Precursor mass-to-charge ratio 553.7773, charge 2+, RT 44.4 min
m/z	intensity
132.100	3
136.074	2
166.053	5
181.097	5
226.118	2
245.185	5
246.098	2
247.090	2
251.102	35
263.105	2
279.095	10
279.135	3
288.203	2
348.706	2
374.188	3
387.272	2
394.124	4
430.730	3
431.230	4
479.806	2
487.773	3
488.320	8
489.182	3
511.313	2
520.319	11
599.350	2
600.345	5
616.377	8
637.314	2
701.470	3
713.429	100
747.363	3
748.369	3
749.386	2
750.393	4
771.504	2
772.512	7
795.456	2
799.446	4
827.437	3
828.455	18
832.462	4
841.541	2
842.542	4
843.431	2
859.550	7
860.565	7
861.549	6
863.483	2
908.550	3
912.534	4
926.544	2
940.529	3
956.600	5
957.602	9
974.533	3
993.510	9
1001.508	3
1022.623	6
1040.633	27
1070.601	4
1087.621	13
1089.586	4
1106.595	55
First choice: DYDPQTVRL (99%)
Precursor error: -0.3 ppm
Bonds covered: 7 of 8
Observed mass: 1105.540 Da
Matched peaks: 132.10 y1, 136.07 imm Y, 226.12 internal PQ, 251.10 a2, 279.10 b2, 288.20 y2, 348.71 y6-NH3++, 387.27 y3, 394.12 b3, 488.32 y4, 599.35 y5-NH3, 616.38 y5, 713.43 y6, 828.46 y7

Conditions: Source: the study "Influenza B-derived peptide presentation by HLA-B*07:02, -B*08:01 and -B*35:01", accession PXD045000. Origin (species): Homo sapiens. These peptides were analyzed without prior protease digestion. The peptides were measured on Q Exactive.